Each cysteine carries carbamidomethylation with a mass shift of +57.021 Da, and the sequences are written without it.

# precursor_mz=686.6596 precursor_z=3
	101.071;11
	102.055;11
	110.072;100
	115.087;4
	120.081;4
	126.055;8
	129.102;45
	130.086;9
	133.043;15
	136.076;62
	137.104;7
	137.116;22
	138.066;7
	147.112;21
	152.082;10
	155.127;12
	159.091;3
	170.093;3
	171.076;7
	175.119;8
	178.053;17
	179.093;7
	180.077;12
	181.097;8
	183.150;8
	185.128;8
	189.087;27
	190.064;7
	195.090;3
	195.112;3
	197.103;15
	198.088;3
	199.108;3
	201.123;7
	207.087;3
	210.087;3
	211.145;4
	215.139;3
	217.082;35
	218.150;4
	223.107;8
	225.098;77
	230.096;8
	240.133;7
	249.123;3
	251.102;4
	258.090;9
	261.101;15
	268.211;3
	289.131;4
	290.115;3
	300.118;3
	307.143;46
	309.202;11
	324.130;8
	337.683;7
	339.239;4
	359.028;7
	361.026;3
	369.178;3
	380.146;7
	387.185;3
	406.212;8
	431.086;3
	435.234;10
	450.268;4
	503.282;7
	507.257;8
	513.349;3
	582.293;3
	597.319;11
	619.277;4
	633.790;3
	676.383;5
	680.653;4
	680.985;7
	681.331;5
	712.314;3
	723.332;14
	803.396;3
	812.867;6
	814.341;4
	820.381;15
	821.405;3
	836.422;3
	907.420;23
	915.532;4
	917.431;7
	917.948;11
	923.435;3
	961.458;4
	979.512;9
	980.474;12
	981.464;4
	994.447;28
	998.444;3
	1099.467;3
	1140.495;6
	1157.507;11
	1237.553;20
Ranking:
- HSPIKEEPCGSLSETVCK (99%)
Modifications: only the fixed ones | Precursor error: +0.6 ppm | Share of listed intensity explained: 45% | Cleavages seen: 11 of 17 | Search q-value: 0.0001 | Taxon: Homo sapiens | Observed mass: 2056.957 Da
Assigned peaks:
* 147.11 = y1
* 307.14 = y2
* 406.21 = y3
* 507.26 = y4
* 723.33 = y6
* 836.42 = y7
* 980.47 = y9
* 1140.50 = y10
* 1237.55 = y11
* 619.28 = y11²⁺
* 917.43 = y16²⁺
* 225.10 = b2
* 435.23 = b4
* 821.41 = b7
* 129.10 = y1-H2O
* 130.09 = y1-NH3
* 289.13 = y2-H2O
* 290.12 = y2-NH3
* 207.09 = b2-H2O
* 337.68 = b6-H2O²⁺
* 803.40 = b7-H2O
* 197.10 = a2
* 680.65 = precursor-H2O³⁺
* 680.99 = precursor-NH3³⁺
* 339.24 = int PIK
* 369.18 = int KEE-H2O
* 387.19 = int KEE
* 597.32 = int PIKEE
* 102.06 = E immonium
* 110.07 = H immonium
* 133.04 = C(cam) immonium

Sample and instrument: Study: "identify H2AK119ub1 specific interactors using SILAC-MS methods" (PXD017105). The sample is from Homo sapiens. The digest was prepared with trypsin. Data were collected with HCD fragmentation on Q Exactive.